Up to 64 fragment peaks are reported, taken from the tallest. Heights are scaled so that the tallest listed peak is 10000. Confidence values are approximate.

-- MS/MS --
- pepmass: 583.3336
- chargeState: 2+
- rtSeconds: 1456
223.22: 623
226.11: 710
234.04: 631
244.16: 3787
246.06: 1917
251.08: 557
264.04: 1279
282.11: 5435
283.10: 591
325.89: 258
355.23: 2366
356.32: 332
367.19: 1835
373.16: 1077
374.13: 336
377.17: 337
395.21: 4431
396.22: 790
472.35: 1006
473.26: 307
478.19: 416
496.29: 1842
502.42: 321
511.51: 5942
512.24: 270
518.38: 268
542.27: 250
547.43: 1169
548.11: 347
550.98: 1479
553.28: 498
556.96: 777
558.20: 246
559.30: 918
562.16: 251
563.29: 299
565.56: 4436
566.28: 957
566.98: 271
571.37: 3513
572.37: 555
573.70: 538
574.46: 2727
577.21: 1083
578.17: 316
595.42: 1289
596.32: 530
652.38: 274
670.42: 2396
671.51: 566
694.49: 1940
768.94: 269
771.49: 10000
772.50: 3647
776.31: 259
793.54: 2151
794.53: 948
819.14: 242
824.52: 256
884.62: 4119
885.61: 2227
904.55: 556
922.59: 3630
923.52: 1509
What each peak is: y(2)-18 (226.11); y(2) (244.16); b(3)-18 (264.04); b(3) (282.11); y(3)-18 (355.23); y(3)-18 13C (356.32); a(4) (367.19); y(3) (373.16); y(3) 13C (374.13); b(4) (395.21); b(4) 13C (396.22); y(4) (472.35); y(4) 13C (473.26); b(5)-18 (478.19); b(5) (496.29); y(9)(2+) (511.51); y(5)-18 (553.28); y(5) (571.37); y(5) 13C (572.37); precursor-18(2+) (574.46); b(6) (595.42); b(6) 13C (596.32); y(6)-18 (652.38); y(6) (670.42); y(6) 13C (671.51); b(7) (694.49); y(7) (771.49); y(7) 13C (772.50); b(8) (793.54); b(8) 13C (794.53); y(8) (884.62); y(8) 13C (885.61); b(9)-18 (904.55); b(9) (922.59); b(9) 13C (923.52)
Potential peptides:
1. GSHITVVVEPK [99%]
Mods: none
Chemical formula: C52H88N14O16
Mass error: +2.0 ppm
Explained intensity: 79%
Bonds covered: 8 of 10
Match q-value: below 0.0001
Species: Cutibacterium granulosum
Observed mass: 1164.653 Da
Residues the ladder does not order: G1-S2, P10-K11

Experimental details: The biological material was derived from Cutibacterium granulosum DSM 20700. The peptides result from digestion with trypsin. Data were collected with CID fragmentation on Orbitrap Fusion Lumos. Fragment masses are of low resolution, good to about 0.5 m/z.